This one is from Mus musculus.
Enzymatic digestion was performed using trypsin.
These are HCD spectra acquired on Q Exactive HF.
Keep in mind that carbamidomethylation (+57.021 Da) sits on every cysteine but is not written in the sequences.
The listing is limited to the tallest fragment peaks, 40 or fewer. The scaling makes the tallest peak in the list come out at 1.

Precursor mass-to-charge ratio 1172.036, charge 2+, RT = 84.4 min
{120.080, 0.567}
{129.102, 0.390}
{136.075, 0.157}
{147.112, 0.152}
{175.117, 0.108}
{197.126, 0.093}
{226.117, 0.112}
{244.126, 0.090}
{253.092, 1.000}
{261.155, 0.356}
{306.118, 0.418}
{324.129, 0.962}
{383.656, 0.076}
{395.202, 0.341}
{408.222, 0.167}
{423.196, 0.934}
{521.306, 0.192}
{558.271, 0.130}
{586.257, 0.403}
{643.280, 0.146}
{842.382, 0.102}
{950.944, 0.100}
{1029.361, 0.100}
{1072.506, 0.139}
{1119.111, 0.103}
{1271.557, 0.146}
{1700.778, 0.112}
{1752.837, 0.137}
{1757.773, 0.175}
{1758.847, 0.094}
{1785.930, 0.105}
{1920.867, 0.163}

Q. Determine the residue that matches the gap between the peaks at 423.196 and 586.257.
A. The interval measures 163.061 and matches tyrosine (Y), residue mass 163.063.

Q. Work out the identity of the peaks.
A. 253.092 (b2), 324.129 (b3), 423.196 (b4), 120.080 (F immonium), 306.118 (b3-H2O), 586.257 (b5), 129.102 (y1-H2O), 261.155 (y2), 395.202 (a4), 521.306 (y4), 408.222 (y3), 1920.867 (y16), 136.075 (Y immonium), 147.112 (y1), 643.280 (b6), 1271.557 (b12), 1072.506 (y8), 226.117 (int GPA), 1700.778 (y14), 842.382 (y14-NH3^2+), 244.126 (y2-NH3)

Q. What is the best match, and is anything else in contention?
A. HDAVYGPADTMIQYMELFNK
P(correct): 99%